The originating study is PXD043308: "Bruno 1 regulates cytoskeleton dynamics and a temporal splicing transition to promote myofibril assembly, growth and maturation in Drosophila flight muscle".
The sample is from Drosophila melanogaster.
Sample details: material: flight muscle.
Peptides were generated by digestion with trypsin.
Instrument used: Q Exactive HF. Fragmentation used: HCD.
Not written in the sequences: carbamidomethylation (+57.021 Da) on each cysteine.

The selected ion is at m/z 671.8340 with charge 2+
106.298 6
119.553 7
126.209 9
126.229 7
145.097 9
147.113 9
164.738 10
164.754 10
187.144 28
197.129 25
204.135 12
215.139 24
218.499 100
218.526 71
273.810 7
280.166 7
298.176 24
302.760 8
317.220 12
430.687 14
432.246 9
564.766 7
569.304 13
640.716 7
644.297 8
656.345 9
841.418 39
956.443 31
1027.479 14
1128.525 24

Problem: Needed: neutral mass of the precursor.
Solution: 1341.653 Da, calculated as (m/z − 1.00728) × 2.

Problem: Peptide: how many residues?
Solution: The peptide is 13 residues long.

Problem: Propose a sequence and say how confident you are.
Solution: LTTADGQSHDLGK (very high, 99%)

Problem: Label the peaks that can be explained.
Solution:
| m/z | ion |
|---|---|
| 147.113 | y1 |
| 187.144 | a2 |
| 197.129 | b2-H2O |
| 204.135 | y2 |
| 215.139 | b2 |
| 298.176 | b3-H2O |
| 317.220 | y3 |
| 432.246 | y4 |
| 564.766 | y11++ |
| 569.304 | y5 |
| 841.418 | y8 |
| 956.443 | y9 |
| 1027.479 | y10 |
| 1128.525 | y11 |

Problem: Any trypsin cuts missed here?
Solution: The peptide contains none.

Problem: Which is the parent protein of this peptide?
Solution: Glycine--tRNA ligase (GlyRS, Q9VUK8), residues 574 to 586.